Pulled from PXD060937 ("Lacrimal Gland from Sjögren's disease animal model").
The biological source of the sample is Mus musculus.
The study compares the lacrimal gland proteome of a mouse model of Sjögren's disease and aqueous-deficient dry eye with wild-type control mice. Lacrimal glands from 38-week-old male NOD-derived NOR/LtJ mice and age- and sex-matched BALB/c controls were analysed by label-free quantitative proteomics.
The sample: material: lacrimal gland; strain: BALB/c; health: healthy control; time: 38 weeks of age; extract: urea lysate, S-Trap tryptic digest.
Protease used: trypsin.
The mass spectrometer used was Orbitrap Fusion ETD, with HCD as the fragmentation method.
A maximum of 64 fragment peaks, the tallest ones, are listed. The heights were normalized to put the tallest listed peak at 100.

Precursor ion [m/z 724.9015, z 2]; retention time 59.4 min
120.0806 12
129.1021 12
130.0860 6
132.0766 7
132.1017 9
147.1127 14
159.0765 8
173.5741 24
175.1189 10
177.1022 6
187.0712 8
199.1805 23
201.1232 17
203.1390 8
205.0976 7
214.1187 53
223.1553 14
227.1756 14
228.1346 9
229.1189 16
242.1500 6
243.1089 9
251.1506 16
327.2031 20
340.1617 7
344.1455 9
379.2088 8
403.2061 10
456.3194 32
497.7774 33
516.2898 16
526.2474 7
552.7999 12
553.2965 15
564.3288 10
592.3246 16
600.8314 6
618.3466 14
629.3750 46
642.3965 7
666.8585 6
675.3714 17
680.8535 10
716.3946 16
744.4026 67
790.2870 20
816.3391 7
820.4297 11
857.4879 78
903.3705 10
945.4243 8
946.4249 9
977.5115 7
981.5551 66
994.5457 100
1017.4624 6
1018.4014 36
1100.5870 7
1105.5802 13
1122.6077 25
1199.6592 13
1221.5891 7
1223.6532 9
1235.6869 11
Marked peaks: 175.1189 (y1), 403.2061 (y3), 516.2898 (y4), 629.3750 (y5), 744.4026 (y6), 857.4879 (y7), 994.5457 (y8), 497.7774 (y8^2), 1122.6077 (y9), 1235.6869 (y10), 618.3466 (y10^2), 675.3714 (y11^2), 214.1187 (b2), 327.2031 (b3), 592.3246 (b5), 820.4297 (b7), 977.5115 (y8-17), 1105.5802 (y9-17), 552.7999 (y9-18^2), 553.2965 (y9-17^2), 666.8585 (y11-17^2), 564.3288 (a5), 716.3946 (p-17^2), 199.1805 (internal LL-28), 201.1232 (internal LD-28), 223.1553 (internal HL-28), 227.1756 (internal LL), 228.1346 (internal NL), 229.1189 (internal LD), 242.1500 (internal LQ), 251.1506 (internal HL), 379.2088 (internal LQH)
ID: VNLQHLDLLNNR 0.99
Calculated monoisotopic mass: 1447.7896 Da
Precursor error: -0.8 ppm
Cleavages seen: 10 of 11
Protein: Leucine-rich repeat-containing protein 59 (Lrrc59, Q922Q8)
Location: 85-96
Organism: Mus musculus
Observed mass: 1447.788 Da
Termini: one end was not made by the enzyme
Residues the ladder does not order: none